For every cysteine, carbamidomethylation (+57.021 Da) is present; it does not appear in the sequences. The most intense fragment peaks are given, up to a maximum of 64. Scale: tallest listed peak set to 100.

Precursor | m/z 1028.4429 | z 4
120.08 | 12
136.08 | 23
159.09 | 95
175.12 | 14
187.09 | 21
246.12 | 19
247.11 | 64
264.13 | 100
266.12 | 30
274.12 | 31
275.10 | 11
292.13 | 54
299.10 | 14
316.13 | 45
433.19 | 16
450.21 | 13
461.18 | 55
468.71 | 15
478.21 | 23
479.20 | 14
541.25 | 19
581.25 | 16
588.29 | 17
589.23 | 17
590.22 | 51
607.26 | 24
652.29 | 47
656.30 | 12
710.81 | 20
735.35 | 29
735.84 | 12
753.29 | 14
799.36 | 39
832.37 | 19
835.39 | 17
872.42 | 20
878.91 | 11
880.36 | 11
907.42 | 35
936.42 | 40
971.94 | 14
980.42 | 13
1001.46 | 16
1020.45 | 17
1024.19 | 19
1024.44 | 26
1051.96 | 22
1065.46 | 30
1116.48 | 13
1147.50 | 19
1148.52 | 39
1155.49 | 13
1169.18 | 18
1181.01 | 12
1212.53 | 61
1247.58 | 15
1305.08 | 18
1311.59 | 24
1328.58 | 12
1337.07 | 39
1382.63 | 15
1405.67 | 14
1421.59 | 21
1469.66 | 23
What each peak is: Imm-F at 120.08 | Imm-Y at 136.08 | Imm-W at 159.09 | y1 at 175.12 | a2 at 264.13 | internal QH at 266.12 | b2-18 at 274.12 | b2 at 292.13 | internal WE at 316.13 | y3-17 at 433.19 | y3 at 450.21 | b3-17 at 461.18 | y7^2 at 468.71 | b3 at 478.21 | internal QFQH at 541.25 | y4 at 581.25 | y5-64 at 588.29 | b4-17 at 590.22 | b4 at 607.26 | y5 at 652.29 | y10^2 at 656.30 | b10-18^2 at 710.81 | b5-17 at 753.29 | y6 at 799.36 | y14^2 at 835.39 | y7-64 at 872.42 | y15^2 at 878.91 | b6-18 at 880.36 | y16^2 at 907.42 | y7 at 936.42 | y17^2 at 971.94 | y8-64 at 1001.46 | parent-17^4 at 1024.19 | parent-17^4+i at 1024.44 | y18^2 at 1051.96 | y8 at 1065.46 | y19^2 at 1116.48 | y9-64 at 1148.52 | b8-18 at 1155.49 | y20^2 at 1181.01 | y9 at 1212.53 | y23-64^2 at 1305.08 | y10 at 1311.59 | y23^2 at 1337.07 | y11 at 1382.63 | y12-64 at 1405.67 | b10-17 at 1421.59 | y12 at 1469.66
Ranking:
  QYWEYQFQHQPSQEECEGSSLSAVFEHFAMM[+15.9949]QR, strong, 95%
Modified residues: oxidation on M31
Elemental formula: C180H252N48O58S3
Calculated mass: 4109.7407 Da
Explained intensity: 81%
Bonds covered: 22 of 32
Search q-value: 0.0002
From protein: Vitronectin (VTN, P04004)
Residues: 278-310
Measured neutral mass: 4109.742 Da

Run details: The sample originates from Homo sapiens. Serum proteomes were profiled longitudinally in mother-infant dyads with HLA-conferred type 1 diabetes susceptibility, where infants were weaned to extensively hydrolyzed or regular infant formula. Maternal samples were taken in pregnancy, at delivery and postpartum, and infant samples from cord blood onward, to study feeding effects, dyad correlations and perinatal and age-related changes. Conditions of this sample: material: serum; clinical group: HLA-conferred type 1 diabetes risk; time: time of delivery. The proteins were cleaved with trypsin. Fragment spectra were generated by HCD and measured on Q Exactive HF.